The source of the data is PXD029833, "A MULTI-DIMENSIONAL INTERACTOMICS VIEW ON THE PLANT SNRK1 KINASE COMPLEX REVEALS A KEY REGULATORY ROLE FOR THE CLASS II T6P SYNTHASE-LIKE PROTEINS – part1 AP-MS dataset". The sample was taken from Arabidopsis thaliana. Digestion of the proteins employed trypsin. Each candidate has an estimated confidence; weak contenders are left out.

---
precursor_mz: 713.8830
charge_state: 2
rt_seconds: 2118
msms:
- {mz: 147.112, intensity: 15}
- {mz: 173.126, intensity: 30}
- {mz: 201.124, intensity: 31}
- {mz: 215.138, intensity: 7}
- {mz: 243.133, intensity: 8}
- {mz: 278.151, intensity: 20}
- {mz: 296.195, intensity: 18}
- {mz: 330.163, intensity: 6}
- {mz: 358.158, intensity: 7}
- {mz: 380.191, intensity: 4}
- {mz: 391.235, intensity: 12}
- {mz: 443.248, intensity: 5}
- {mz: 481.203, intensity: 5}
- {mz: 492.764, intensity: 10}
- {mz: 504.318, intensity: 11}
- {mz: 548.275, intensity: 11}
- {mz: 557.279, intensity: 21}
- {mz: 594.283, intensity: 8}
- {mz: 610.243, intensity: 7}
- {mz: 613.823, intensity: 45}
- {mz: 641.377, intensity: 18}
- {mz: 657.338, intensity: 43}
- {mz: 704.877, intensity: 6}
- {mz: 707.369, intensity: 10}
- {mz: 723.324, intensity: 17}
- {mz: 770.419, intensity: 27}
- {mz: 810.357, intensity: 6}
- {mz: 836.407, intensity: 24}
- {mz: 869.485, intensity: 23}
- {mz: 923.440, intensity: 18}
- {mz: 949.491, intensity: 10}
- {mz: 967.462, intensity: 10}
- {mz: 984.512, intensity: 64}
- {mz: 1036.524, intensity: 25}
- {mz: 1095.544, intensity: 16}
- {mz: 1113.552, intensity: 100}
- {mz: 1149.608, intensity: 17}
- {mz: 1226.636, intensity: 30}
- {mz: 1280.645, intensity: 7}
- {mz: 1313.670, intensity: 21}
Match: LSIEDVEHLLMK
How sure: 99%
Runners-up: nothing close
Modified residues: none
Formula: C63H107N15O20S
Precursor mass error: -1.6 ppm
Backbone bonds with an ion: 11 of 11
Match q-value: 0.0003
Neutral mass: 1425.751 Da
Interpreted peaks: 1113.552: y9, 984.512: y8, 613.823: y10 2+, 657.338: b6, 201.124: b2, 1226.636: y10, 173.126: a2, 770.419: y6, 1036.524: b9, 869.485: y7, 1313.670: y11, 557.279: y9 2+, 278.151: y2, 296.195: b3-H2O, 641.377: y5, 923.440: b8, 1149.608: b10, 1095.544: y9-H2O, 147.112: y1, 391.235: y3, 548.275: y9-H2O 2+, 504.318: y4, 492.764: y8 2+, 243.133: internal-IE, 1280.645: b11, 215.138: internal-IE-CO, 358.158: internal-IED, 704.877: precursor-H2O 2+, 330.163: internal-SIE, 481.203: internal-DVEH, 443.248: b4, 380.191: internal-EHL